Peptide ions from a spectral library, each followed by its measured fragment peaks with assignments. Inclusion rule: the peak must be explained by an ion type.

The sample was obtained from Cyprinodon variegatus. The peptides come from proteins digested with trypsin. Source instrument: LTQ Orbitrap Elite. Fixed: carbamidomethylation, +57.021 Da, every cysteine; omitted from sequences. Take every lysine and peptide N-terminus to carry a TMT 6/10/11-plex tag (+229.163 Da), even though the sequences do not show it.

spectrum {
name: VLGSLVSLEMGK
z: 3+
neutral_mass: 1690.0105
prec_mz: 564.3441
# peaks
picco 102.0535: 3 <imm(E)>
picco 104.0528: 3 <imm(M)>
picco 169.0974: 3 <int. VS-H2O>
picco 173.1284: 23 <int. SL-CO>
picco 187.1082: 3 <int. VS>
picco 201.1234: 11 <int. SL>
picco 215.1389: 3 <int. LE-CO>
picco 230.1701: 32 <intact tag>
picco 243.1345: 3 <int. LE>
picco 301.2437: 8 <a1>
picco 329.2385: 20 <b1>
picco 330.1661: 2 <int. SLE>
picco 376.2761: 12 <y1>
picco 433.2970: 71 <y2>
picco 442.3228: 12 <b2>
picco 499.3439: 22 <b3>
picco 558.3816: 17 <a4>
picco 568.3661: 21 <b4-H2O>
picco 586.3759: 100 <b4>
picco 671.4656: 24 <a5>
picco 675.3709: 7 <y4-H2O>
picco 681.4489: 13 <b5-H2O>
picco 693.3798: 29 <y4>
picco 699.4596: 81 <b5>
picco 770.5331: 3 <a6>
picco 798.5293: 28 <b6>
picco 806.4617: 3 <y5>
picco 857.5651: 3 <a7>
picco 867.5492: 34 <b7-H2O>
picco 885.5619: 31 <b7>
picco 893.4948: 5 <y6>
picco 1127.6881: 2 <b9>
}
ID confidence: 99%